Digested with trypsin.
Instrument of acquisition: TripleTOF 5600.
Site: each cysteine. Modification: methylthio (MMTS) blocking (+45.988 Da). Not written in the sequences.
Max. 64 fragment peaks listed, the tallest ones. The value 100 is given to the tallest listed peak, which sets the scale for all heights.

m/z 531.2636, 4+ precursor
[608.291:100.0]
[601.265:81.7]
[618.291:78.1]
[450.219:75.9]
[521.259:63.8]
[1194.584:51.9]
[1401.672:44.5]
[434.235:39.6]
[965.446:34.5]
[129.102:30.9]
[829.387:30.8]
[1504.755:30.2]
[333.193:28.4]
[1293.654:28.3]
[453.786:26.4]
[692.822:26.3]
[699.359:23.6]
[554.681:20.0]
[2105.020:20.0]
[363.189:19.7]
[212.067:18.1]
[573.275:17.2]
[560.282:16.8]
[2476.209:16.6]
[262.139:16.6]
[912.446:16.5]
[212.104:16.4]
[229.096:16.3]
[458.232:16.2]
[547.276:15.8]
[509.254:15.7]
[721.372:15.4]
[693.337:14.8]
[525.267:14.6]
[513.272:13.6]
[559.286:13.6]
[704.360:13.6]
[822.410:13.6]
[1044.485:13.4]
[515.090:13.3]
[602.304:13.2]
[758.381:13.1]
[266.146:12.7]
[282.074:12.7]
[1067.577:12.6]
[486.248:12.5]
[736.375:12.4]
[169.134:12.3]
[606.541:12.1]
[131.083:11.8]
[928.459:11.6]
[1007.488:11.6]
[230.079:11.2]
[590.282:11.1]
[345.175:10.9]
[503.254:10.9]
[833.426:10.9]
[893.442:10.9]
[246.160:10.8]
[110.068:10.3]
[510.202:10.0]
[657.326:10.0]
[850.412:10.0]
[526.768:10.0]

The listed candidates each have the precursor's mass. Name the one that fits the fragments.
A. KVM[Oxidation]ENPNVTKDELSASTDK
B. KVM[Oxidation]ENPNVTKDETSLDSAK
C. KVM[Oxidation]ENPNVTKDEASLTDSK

A, i.e. KVM[Oxidation]ENPNVTKDELSASTDK. Ion matches (b and y): 17 for A, 12 for B and 13 for C.

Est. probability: 99%
Peak annotations: 262.139 (y2); 363.189 (y3); 450.219 (y4); 521.259 (y5); 608.291 (y6); 721.372 (y7); 850.412 (y8); 965.446 (y9); 547.276 (y10 2+); 1194.584 (y11); 1293.654 (y12); 704.360 (y13 2+); 1504.755 (y14); 618.291 (b5); 829.387 (b7); 928.459 (b8); 1401.672 (b12); 129.102 (y1-H2O); 345.175 (y3-H2O); 503.254 (y5-H2O); 590.282 (y6-H2O); 601.265 (b5-NH3); 692.822 (b12-NH3 2+); 526.768 (precursor-H2O 4+); 212.104 (internal NP)